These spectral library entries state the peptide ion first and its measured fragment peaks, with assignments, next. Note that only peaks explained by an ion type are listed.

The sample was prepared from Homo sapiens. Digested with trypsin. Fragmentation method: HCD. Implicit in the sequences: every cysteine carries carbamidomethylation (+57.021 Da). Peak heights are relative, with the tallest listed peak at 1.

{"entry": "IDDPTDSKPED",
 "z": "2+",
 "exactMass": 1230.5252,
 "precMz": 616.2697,
 "mzs": [86.097, 102.056, 134.045, 171.113, 185.093, 199.108, 201.124, 213.087, 216.135, 227.103, 229.119, 296.123, 313.151, 314.135, 331.161, 344.146, 360.141, 387.170, 401.168, 429.164, 432.212, 435.697, 444.702, 488.239, 493.208, 502.216, 529.263, 575.269, 690.296, 791.345, 870.386, 888.396, 1003.421, 1118.458],
 "intensities": [1.00, 0.03, 0.04, 0.07, 0.09, 0.08, 0.22, 0.07, 0.08, 0.08, 0.26, 0.04, 0.04, 0.11, 0.04, 0.18, 0.27, 0.05, 0.10, 0.04, 0.03, 0.04, 0.36, 0.07, 0.03, 0.04, 0.26, 0.17, 0.10, 0.14, 0.04, 0.22, 0.07, 0.06],
 "ann": ["imm(L/I)", "imm(E)", "y1", "internal PT-CO", "internal DP-CO", "internal PT", "a2", "internal DP", "internal SK", "internal PE", "b2", "internal DPT-H2O", "internal DSK-H2O", "internal DPT", "internal DSK", "b3", "y3", "y7-H2O²⁺", "internal PTDS", "internal DDPT", "internal TDSK", "y8-H2O²⁺", "y8²⁺", "y4", "y9-H2O²⁺", "y9²⁺", "internal PTDSK", "y5", "y6", "y7", "y8-H2O", "y8", "y9", "y10"]}
P(correct): 0.99